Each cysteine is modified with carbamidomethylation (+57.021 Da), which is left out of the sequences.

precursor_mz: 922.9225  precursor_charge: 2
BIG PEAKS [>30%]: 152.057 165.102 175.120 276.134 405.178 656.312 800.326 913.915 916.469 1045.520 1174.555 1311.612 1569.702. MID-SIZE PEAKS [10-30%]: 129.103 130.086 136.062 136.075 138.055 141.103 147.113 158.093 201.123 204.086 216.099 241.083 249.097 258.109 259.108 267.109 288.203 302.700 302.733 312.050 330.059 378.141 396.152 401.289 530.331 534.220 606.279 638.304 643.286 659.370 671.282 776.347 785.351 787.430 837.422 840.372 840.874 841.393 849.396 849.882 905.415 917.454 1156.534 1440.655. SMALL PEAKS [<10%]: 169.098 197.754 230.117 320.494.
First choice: FQEEHEEEQEELLR
Conf.: high
Next best: n/a
Elemental formula: C78H117N21O31 | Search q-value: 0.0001 | Protein: E3 ubiquitin-protein ligase makorin (lep-2, Q9N373) | Residues: 364-377 | Taxon: Caenorhabditis elegans | Neutral mass: 1843.830 Da | Order not fixed by the main ion series: none
Matched peaks: {"y9": 1174.555, "y8": 1045.520, "b2": 276.134, "y10": 1311.612, "y10^2+": 656.312, "y1": 175.120, "y12": 1569.702, "y7": 916.469, "b3": 405.178, "precursor-18^2+": 913.915, "b6": 800.326, "b2-17": 259.108, "y11": 1440.655, "b5": 671.282, "y4": 530.331, "y3": 401.289, "y6": 787.430, "int EH": 267.109, "int EEH": 396.152, "y13-17^2+": 840.874, "a5": 643.286, "y12^2+": 785.351, "y2": 288.203, "int EEH-18": 378.141, "y12-18^2+": 776.347, "y9-18": 1156.534, "b4": 534.220, "y13-18^2+": 840.372, "int QE": 258.109, "y13^2+": 849.396, "y5": 659.370, "int EH-18": 249.097, "y1-17": 158.093}

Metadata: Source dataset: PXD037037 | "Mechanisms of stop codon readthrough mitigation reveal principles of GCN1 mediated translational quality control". The study covers Caenorhabditis elegans and Homo sapiens. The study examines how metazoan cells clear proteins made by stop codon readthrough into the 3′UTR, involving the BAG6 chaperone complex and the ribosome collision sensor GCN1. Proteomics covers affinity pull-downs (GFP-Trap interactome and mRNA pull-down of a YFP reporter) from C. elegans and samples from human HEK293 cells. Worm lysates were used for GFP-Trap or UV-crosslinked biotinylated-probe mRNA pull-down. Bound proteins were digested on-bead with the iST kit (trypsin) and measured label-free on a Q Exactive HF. The proteins were cleaved with trypsin. Fragmentation was carried out by HCD, with Q Exactive HF as the instrument.